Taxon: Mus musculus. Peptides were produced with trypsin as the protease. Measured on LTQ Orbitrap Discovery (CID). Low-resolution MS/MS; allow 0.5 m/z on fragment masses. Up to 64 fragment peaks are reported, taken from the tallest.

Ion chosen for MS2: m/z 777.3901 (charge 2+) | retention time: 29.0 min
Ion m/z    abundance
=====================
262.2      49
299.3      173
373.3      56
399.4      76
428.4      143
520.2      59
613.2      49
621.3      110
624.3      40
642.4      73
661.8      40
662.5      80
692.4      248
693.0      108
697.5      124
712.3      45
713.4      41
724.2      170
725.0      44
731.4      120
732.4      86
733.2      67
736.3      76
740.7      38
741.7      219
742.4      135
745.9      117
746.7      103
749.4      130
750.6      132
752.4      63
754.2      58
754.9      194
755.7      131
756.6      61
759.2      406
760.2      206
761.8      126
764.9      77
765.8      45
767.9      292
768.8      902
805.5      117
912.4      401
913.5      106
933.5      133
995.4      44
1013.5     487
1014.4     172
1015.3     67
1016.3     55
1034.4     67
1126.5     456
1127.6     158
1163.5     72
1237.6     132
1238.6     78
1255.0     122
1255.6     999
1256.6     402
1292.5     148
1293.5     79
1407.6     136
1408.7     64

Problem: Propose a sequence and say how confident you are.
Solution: [Carbamidomethyl]-IKELTYQTEEDK
Reliability: fairly confident, 85%

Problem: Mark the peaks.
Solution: y2 = 262.2, b2 = 299.3, y3-H2O = 373.3, b3 = 428.4, y4 = 520.2, y5 = 621.3, b5-H2O = 624.3, b5 = 642.4, y11^2+ = 692.4, y6-H2O = 731.4, y6 = 749.4, parent-H2O^2+ = 768.8, b6 = 805.5, y7 = 912.4, y7 13C = 913.5, b7 = 933.5, y8-H2O = 995.4, y8 = 1013.5, y8 13C = 1014.4, y9 = 1126.5, y9 13C = 1127.6, b9 = 1163.5, y10-H2O = 1237.6, y10 = 1255.6, y10 13C = 1256.6, b10 = 1292.5, b10 13C = 1293.5, b11 = 1407.6, b11 13C = 1408.7

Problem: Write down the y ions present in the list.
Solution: y2, y4, y5, y6, y7, y8, y9, y10 and y11.

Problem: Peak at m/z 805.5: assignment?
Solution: The annotation at m/z 805.5 is b6, which stands for the first 6 residues (IKELTY), charge 1+.